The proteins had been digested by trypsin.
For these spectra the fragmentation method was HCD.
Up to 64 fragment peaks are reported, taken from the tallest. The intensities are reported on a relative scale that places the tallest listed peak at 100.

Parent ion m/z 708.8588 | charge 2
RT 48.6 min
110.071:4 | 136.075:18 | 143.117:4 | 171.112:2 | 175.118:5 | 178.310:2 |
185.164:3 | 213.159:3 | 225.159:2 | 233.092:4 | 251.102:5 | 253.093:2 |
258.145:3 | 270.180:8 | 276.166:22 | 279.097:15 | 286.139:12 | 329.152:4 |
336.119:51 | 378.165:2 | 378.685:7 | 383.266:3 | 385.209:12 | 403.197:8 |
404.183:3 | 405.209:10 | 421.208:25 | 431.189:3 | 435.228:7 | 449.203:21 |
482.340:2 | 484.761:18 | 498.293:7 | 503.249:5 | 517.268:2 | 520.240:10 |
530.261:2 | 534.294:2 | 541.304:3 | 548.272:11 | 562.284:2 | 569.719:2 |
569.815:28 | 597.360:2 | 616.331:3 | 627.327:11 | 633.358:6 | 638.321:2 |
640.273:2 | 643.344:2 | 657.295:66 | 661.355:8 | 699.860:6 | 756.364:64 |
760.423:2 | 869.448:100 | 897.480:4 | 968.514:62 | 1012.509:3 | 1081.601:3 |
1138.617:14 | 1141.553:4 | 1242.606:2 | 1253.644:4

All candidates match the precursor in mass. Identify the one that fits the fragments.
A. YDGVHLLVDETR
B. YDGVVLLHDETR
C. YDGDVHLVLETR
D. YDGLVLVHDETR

YDGLVLVHDETR, labeled D.

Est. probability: 99%
Marked peaks:
110.071,imm(H)
136.075,imm(Y)
143.117,int. GL-CO
171.112,int. GL
175.118,y1
185.164,int. LV-CO
213.159,int. LV
251.102,a2
253.093,int. HD
270.180,int. GLV
276.166,y2
279.097,b2
286.139,int. DGL
336.119,b3
378.685,y6²⁺
383.266,int. GLVL
385.209,int. DGLV
405.209,y3
421.208,a4
431.189,b4-H2O
435.228,y7²⁺
449.203,b4
484.761,y8²⁺
520.240,y4
530.261,b5-H2O
541.304,y9²⁺
548.272,b5
569.815,y10²⁺
627.327,y11²⁺
633.358,a6
640.273,y5-NH3
643.344,b6-H2O
657.295,y5
661.355,b6
699.860,precursor-H2O²⁺
756.364,y6
760.423,b7
869.448,y7
897.480,b8
968.514,y8
1012.509,b9
1081.601,y9
1138.617,y10
1141.553,b10
1242.606,b11
1253.644,y11